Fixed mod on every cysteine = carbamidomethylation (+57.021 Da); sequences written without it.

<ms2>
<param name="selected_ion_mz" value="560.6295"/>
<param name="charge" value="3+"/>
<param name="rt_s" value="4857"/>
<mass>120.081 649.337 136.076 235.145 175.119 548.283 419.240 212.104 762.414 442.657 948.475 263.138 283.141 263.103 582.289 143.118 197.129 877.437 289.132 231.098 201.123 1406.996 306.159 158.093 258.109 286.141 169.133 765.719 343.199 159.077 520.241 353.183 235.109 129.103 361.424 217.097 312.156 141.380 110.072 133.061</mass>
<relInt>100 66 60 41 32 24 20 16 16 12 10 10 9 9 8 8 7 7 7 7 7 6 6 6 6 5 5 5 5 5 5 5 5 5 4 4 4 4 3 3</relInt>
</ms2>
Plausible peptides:
#1 YVEAGLVADLTELMR	99%
Mods: none; Monoisotopic mass: 1678.8600 Da; Precursor mass error: +4.0 ppm; Intensity explained: 58%; Bonds covered: 10 of 14; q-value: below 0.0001; Protein: ABC transporter, solute-binding protein (FUT82_11165, A0A0B7GQD9); Protein positions: 123-137; Neutral mass: 1678.867 Da; Order not fixed by the main ion series: Y1-V2, E3-G5, L6-V7
Annotated peaks:
* 649.337 = y5
* 136.076 = Imm-Y
* 235.145 = a2
* 175.119 = y1
* 548.283 = y4
* 419.240 = y3
* 762.414 = y6
* 948.475 = y8
* 263.138 = b2
* 877.437 = y7
* 289.132 = y2-NH3
* 231.098 = internal TE
* 306.159 = y2
* 158.093 = y1-NH3
* 258.109 = internal EAG
* 286.141 = internal VAD
* 520.241 = b5

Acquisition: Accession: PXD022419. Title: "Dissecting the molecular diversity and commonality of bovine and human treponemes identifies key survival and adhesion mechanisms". Sample details: material: cell pellet. The digesting enzyme was trypsin. Instrument | Q Exactive.